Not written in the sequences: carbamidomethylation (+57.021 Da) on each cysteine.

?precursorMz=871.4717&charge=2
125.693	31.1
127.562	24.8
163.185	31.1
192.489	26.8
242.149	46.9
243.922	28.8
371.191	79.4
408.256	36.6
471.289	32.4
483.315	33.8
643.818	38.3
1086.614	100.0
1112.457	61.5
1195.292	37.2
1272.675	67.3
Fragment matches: 1086.614 = y10 | 1272.675 = y12 +GE | 242.149 = b2 +IQ | 371.191 = b3 +E
Sequence: IQEVGEPSKEEKAVAK, probability 90%
PTMs: none; Calculated mass: 1740.9258 Da; Measured neutral mass: 1740.929 Da

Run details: Species in the dataset: Homo sapiens and Mus musculus. Enzymatic digestion was performed using trypsin. The peptides were measured on Q Exactive.